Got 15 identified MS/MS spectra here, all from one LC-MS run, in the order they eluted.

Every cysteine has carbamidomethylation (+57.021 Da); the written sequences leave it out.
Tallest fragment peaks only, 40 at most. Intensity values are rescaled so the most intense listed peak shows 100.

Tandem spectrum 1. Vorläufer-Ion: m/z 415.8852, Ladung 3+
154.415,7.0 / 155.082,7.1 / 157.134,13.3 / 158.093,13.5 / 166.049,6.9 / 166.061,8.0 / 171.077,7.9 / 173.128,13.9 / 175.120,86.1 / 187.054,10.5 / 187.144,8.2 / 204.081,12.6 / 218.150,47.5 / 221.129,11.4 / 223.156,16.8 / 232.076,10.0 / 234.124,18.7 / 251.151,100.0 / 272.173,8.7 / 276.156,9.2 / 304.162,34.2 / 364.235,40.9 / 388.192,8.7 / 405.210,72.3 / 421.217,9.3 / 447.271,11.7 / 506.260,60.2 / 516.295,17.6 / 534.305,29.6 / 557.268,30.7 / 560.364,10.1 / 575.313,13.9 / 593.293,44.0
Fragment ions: 175.120 is y1 +R | 304.162 is y2 +E | 405.210 is y3 +T | 506.260 is y4 +T | 593.293 is y5 +S | 251.151 is b2 +LH | 364.235 is b3 +L | 158.093 is y1-NH3 | 447.271 is b4-H2O | 534.305 is b5-H2O | 223.156 is a2
Ranking:
* LHLTSTSTTER: 99%
Theoretical neutral mass: 1244.6361 Da
Cleavages seen: 7 of 10
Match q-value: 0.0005

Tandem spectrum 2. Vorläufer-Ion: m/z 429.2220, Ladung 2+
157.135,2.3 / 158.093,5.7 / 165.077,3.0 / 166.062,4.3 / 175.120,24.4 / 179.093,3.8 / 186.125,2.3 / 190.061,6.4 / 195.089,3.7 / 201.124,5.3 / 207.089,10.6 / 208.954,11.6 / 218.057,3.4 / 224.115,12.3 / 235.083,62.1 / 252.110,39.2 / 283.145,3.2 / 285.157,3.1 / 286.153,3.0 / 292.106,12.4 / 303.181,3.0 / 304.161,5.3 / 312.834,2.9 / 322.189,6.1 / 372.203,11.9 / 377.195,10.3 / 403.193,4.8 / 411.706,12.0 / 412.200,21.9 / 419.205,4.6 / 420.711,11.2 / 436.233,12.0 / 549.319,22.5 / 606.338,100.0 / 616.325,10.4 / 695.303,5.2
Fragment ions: 175.120 is y1 +R | 322.189 is y2 +F | 436.233 is y3 +N | 549.319 is y4 +I | 606.338 is y5 +G | 372.203 is y6++ +H | 252.110 is b2 +NH | 158.093 is y1-NH3 | 419.205 is y3-NH3 | 235.083 is b2-NH3 | 292.106 is b3-NH3 | 224.115 is a2 | 420.711 is prec-NH3++ | 195.089 is int HG | 285.157 is int GIN
Ranking:
* NHGINFR: 99%
Theoretical neutral mass: 856.4304 Da
Cleavages seen: 6 of 6
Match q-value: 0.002

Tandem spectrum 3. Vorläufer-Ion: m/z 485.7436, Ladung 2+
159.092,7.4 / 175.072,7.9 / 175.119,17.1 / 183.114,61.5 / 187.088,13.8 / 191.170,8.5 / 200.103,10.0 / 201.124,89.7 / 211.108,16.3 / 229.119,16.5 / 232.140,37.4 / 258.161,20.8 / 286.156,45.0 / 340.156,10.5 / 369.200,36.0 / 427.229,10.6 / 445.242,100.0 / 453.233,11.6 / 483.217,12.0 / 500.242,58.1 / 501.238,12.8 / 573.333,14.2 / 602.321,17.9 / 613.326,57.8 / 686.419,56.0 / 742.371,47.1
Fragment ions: 175.119 is y1 +R | 232.140 is y2 +G | 369.200 is y3 +H | 500.242 is y4 +M | 613.326 is y5 +I | 742.371 is y6 +E | 229.119 is b2 +EV | 483.217 is y4-NH3 | 211.108 is b2-H2O | 453.233 is b4-H2O | 201.124 is a2
Ranking:
* EVEIMHGR: 99%
Theoretical neutral mass: 969.4702 Da
Cleavages seen: 6 of 7
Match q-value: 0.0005

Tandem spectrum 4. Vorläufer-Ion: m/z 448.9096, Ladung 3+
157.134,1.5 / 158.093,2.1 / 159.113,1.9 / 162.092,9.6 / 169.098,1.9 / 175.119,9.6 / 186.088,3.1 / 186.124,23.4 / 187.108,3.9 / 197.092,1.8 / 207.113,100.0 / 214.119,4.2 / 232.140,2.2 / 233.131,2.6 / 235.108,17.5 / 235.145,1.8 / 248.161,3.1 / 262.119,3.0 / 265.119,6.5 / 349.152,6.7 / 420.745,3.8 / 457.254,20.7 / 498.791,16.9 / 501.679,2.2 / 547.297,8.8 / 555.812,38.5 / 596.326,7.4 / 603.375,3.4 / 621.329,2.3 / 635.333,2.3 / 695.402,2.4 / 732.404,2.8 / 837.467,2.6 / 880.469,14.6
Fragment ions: 175.119 is y1 +R | 232.140 is y2 +G | 457.254 is y4 +PQ | 420.745 is y8++ | 498.791 is y10++ +VG | 555.812 is y11++ +N | 235.108 is b2 +SF | 349.152 is b3 +N | 158.093 is y1-NH3 | 596.326 is y5-NH3 | 695.402 is y6-NH3 | 880.469 is y9-NH3 | 547.297 is y11-NH3++ | 207.113 is a2 | 186.088 is int QG | 186.124 is int NV-CO | 214.119 is int NV | 262.119 is int FN
Ranking:
* SFNVGGAVRPQGR: 99%
Theoretical neutral mass: 1343.7058 Da
Cleavages seen: 6 of 12
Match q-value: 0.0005

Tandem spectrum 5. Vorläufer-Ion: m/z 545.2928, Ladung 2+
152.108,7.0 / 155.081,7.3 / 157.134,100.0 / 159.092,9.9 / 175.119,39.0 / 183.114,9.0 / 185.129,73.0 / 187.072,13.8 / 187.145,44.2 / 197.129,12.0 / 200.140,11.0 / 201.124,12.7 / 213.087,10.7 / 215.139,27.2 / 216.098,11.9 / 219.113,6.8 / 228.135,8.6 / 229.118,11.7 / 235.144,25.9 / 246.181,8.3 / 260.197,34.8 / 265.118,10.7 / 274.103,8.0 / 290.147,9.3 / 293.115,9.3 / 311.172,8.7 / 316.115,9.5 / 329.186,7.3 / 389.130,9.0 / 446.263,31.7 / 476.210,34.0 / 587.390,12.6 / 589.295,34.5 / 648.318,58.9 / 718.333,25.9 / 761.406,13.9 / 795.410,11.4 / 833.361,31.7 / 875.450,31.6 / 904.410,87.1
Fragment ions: 260.197 is y2 +LK | 446.263 is y4 +AD | 648.318 is y6 +SD | 761.406 is y7 +I | 875.450 is y8 +N | 215.139 is b2 +LT | 329.186 is b3 +N | 197.129 is b2-H2O | 311.172 is b3-H2O | 187.145 is a2 | 274.103 is int SDA | 389.130 is int SDAD
Ranking:
* LTNISDADLK: 99%
Theoretical neutral mass: 1088.5714 Da
Cleavages seen: 5 of 9
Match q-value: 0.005

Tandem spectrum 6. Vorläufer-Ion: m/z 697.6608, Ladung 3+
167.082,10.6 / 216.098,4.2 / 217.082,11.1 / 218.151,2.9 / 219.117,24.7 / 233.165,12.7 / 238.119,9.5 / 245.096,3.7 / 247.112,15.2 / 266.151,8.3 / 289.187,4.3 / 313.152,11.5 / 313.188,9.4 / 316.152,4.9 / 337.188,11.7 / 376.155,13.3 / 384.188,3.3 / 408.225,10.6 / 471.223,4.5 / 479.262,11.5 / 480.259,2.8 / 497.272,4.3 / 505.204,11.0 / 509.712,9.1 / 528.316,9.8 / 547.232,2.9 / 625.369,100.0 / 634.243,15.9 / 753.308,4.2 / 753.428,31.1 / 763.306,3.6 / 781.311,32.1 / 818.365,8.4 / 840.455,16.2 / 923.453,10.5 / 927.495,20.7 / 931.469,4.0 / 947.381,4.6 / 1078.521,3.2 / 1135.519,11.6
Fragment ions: 218.151 is y2 +AK | 289.187 is y3 +A | 528.316 is y6 +PAA | 625.369 is y7 +P | 313.188 is y7++ | 753.428 is y9 +GA | 840.455 is y10 +S | 927.495 is y11 +S | 247.112 is b2 +M[+15.9949]V | 376.155 is b3 +E | 505.204 is b4 +E | 634.243 is b5 +E | 781.311 is b6 +F | 763.306 is b6-H2O | 947.381 is b8-H2O | 219.117 is a2 | 216.098 is int SAG | 266.151 is int APP | 313.152 is int PSAG | 337.188 is int APPA | 384.188 is int PSAGA | 408.225 is int PPAAA | 471.223 is int PSAGAS | 479.262 is int PPAAAA
Ranking:
* M[+15.9949]VEEEFPSAGASSGAPPAAAAK: 99%
Theoretical neutral mass: 2089.9626 Da
Cleavages seen: 12 of 21
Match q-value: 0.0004

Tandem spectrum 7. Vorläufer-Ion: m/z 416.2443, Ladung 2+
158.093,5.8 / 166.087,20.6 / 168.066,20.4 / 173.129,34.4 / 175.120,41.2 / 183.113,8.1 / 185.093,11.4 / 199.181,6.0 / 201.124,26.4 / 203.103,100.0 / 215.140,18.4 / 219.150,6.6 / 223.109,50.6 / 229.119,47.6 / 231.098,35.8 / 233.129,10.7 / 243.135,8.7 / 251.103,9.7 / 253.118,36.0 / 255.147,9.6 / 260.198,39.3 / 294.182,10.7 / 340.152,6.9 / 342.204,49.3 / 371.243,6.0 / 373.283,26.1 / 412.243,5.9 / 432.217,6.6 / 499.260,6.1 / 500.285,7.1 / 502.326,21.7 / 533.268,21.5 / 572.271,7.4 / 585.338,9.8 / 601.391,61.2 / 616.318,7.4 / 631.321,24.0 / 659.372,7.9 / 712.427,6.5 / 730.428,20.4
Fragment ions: 260.198 is y2 +LK | 373.283 is y3 +L | 502.326 is y4 +E | 601.391 is y5 +V | 730.428 is y6 +E | 231.098 is b2 +TE | 712.427 is y6-H2O | 203.103 is a2 | 342.204 is int VEL
Ranking:
* TEVELLK: 95%
Theoretical neutral mass: 830.4749 Da
Cleavages seen: 5 of 6

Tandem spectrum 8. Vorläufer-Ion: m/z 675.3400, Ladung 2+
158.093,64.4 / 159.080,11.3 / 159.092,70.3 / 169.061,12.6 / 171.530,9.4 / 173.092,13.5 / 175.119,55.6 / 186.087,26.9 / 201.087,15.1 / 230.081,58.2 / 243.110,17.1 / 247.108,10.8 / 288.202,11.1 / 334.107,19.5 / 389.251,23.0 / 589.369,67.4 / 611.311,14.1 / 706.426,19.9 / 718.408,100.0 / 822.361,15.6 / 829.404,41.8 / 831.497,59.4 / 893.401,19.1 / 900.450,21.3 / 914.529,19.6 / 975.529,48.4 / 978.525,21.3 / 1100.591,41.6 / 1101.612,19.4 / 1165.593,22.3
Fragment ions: 175.119 is y1 +R | 288.202 is y2 +L | 389.251 is y3 +T | 589.369 is y5 +SL | 718.408 is y6 +E | 831.497 is y7 +I | 978.525 is y8 +M[+15.9949] | 186.087 is b2 +NA | 243.110 is b3 +G | 914.529 is y8-CH4SO | 1100.591 is y10-CH4SO | 169.061 is b2-NH3 | 158.093 is a2 | 334.107 is int GEM[+15.9949]
Ranking:
* NAGEM[+15.9949]IESLTLR: 99%
Theoretical neutral mass: 1348.6657 Da
Cleavages seen: 9 of 11
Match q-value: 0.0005

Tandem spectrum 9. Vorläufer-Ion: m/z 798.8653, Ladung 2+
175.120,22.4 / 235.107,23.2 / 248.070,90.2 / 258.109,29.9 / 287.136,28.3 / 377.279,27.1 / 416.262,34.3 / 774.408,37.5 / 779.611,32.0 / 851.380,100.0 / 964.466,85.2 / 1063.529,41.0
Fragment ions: 851.380 is y7 | 964.466 is y8 +I | 1063.529 is y9 +V | 248.070 is b2 +SC | 287.136 is int TGQ
Ranking:
* SCTGQVIMTDLDEK: 90%
Theoretical neutral mass: 1595.7171 Da
Cleavages seen: 4 of 13
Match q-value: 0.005

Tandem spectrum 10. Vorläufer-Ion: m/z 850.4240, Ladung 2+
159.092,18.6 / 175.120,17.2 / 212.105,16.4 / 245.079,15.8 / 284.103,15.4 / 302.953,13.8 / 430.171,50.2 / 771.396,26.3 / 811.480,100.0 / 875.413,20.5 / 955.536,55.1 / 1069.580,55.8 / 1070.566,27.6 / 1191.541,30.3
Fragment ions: 175.120 is y1 +R | 811.480 is y7 | 955.536 is y9 +GS | 1069.580 is y10 +N | 245.079 is b2 +ED | 159.092 is imm W
Ranking:
* EDLSWNGSPVVNLNR: 90%
Theoretical neutral mass: 1698.8325 Da
Cleavages seen: 5 of 14
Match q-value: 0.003

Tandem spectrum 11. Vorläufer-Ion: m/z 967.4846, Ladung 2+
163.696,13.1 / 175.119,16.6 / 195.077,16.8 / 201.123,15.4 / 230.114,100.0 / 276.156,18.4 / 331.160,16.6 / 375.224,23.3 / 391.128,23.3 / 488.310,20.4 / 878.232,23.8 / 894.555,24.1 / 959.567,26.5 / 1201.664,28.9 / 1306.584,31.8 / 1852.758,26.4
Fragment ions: 276.156 is y2 +EK | 375.224 is y3 +V | 488.310 is y4 +L | 1201.664 is y10 | 230.114 is b2 +TQ | 331.160 is b3 +T | 391.128 is int TCE
Ranking:
* TQTCELENPM[+15.9949]ILLVEK: 90%
Theoretical neutral mass: 1932.9537 Da
Cleavages seen: 6 of 15
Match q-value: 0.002

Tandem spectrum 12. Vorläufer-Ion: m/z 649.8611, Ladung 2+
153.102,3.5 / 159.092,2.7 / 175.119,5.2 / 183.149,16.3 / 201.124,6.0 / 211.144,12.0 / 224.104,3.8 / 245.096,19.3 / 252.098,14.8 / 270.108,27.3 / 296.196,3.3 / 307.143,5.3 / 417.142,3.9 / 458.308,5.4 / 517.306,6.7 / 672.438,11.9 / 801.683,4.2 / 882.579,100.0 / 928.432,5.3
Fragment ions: 175.119 is y1 +R | 458.308 is y4 +LGL | 672.438 is y6 +TI | 882.579 is y8 +PI | 270.108 is b3 +DGP | 417.142 is b4 +M[+15.9949] | 252.098 is b3-H2O | 183.149 is int PI-CO | 211.144 is int PI | 245.096 is int PM[+15.9949]
Ranking:
* DGPM[+15.9949]PITILGLR: 90%
Theoretical neutral mass: 1297.7064 Da
Cleavages seen: 5 of 11
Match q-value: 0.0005

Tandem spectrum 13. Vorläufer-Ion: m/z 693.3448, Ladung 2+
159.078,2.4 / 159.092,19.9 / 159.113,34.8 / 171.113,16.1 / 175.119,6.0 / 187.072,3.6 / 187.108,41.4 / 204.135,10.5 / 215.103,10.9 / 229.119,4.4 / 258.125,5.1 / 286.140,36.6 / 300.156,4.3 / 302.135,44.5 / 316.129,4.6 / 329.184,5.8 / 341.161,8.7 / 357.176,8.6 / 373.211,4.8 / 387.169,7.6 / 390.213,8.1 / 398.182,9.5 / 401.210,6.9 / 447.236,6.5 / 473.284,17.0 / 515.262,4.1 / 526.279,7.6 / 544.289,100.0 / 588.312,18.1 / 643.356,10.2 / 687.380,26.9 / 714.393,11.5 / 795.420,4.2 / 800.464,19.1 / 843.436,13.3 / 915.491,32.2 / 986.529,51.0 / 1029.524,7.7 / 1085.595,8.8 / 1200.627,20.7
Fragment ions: 204.135 is y2 +GK | 390.213 is y3 +W | 447.236 is y4 +G | 544.289 is y5 +P | 643.356 is y6 +V | 714.393 is y7 +A | 843.436 is y8 +E | 1029.524 is y9 +W | 515.262 is y9++ | 171.113 is b2 +GL | 286.140 is b3 +D | 357.176 is b4 +A | 187.108 is y2-NH3 | 329.184 is a4 | 159.078 is int DA-CO | 187.072 is int DA | 229.119 is int LD | 258.125 is int AW | 300.156 is int LDA | 316.129 is int WE | 341.161 is int PGW | 387.169 is int AWE | 398.182 is int PGWG | 159.092 is imm W
Ranking:
* GLDAWEAVPGWGK: 99%
Theoretical neutral mass: 1384.6776 Da
Cleavages seen: 10 of 12
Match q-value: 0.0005

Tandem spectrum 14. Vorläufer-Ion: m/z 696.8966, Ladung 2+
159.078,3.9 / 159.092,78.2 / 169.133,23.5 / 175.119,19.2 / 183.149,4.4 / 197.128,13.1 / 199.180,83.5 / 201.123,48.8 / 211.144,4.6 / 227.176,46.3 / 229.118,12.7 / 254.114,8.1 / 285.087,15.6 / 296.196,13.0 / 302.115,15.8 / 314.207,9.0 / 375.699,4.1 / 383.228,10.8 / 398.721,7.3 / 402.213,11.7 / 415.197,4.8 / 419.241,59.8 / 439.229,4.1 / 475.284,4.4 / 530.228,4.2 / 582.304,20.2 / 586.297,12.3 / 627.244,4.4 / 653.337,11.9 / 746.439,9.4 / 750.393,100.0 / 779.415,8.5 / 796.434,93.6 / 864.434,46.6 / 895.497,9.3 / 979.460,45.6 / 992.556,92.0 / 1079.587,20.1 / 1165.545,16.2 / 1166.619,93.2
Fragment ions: 175.119 is y1 +R | 439.229 is y3 +YT | 586.297 is y4 +F | 796.434 is y6 +PL | 398.721 is y6++ | 895.497 is y7 +V | 992.556 is y8 +P | 1079.587 is y9 +S | 1166.619 is y10 +S | 227.176 is b2 +LL | 314.207 is b3 +S | 779.415 is y6-NH3 | 296.196 is b3-H2O | 383.228 is b4-H2O | 199.180 is a2 | 169.133 is int PV-CO | 183.149 is int PL-CO | 197.128 is int PV | 201.123 is int LS | 211.144 is int PL
Ranking:
* LLSSPVPLFYTR: 99%
Theoretical neutral mass: 1391.7813 Da
Cleavages seen: 8 of 11
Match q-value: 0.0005

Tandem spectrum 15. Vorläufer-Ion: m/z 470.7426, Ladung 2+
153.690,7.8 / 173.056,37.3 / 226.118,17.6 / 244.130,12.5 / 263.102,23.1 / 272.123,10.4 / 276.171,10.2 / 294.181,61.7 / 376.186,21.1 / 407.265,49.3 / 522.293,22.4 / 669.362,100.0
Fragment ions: 294.181 is y2 +FK | 407.265 is y3 +L | 522.293 is y4 +D | 669.362 is y5 +F | 173.056 is b2 +DG | 272.123 is b3 +V | 276.171 is y2-H2O | 244.130 is a3 | 263.102 is int FD | 376.186 is int FDL
Ranking:
* DGVFDLFK: 99%
Theoretical neutral mass: 939.4702 Da
Cleavages seen: 5 of 7
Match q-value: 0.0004

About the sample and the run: Log-phase biomass pooled from duplicate cultures; SDS/HEPES lysis, DTT/iodoacetamide, magnetic bead (SP3-like) cleanup, overnight trypsin digestion; reverse-phase LC-MS/MS on a Q Exactive, technical triplicate injections, spectral counting. Experimental condition: organism: Thalassiosira pseudonana; strain: CCMP1335; material: whole cells; treatment: cobalt added (no zinc); time: log phase; medium: EDTA-buffered trace metal seawater medium. The protease used was trypsin. Acquisition was done on Q Exactive.